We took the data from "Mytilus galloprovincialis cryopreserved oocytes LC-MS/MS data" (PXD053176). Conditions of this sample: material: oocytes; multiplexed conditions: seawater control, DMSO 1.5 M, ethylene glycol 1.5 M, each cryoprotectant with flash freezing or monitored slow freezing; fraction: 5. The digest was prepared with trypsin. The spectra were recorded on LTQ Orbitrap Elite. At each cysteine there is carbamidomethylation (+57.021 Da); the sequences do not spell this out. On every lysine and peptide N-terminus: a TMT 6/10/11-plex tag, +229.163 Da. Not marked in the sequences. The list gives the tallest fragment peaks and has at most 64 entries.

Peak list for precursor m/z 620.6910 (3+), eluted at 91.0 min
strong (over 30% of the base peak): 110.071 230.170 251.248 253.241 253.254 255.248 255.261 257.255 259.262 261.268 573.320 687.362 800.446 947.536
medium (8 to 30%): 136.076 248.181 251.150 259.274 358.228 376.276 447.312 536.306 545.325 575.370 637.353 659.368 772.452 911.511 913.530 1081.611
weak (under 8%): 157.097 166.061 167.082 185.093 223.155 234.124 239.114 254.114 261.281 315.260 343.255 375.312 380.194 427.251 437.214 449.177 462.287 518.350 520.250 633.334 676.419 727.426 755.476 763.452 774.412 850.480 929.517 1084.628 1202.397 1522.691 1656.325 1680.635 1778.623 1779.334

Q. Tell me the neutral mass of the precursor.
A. 1859.051 Da, i.e. (m/z − 1.00728) × 3.

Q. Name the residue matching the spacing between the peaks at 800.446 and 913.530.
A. The interval measures 113.084 and matches leucine or isoleucine (L/I), residue mass 113.084.

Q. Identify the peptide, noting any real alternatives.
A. GASQNIIPSSTGAAK
Estimated confidence: very high

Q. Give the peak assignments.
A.
m/z 376.28: y1
m/z 447.31: y2
m/z 518.35: y3
m/z 575.37: y4
m/z 676.42: y5
m/z 763.45: y6
m/z 850.48: y7
m/z 947.54: y8
m/z 358.23: b2
m/z 573.32: b4
m/z 687.36: b5
m/z 800.45: b6
m/z 913.53: b7
m/z 929.52: y8-H2O
m/z 427.25: b3-H2O
m/z 545.33: a4
m/z 659.37: a5
m/z 772.45: a6
m/z 230.17: tag ion

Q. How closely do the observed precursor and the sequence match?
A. We calculate m/z 620.6912, so the error is -0.3 ppm.

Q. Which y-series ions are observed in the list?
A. y1, y2, y3, y4, y5, y6, y7 and y8.

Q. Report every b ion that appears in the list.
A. b2, b4, b5, b6 and b7.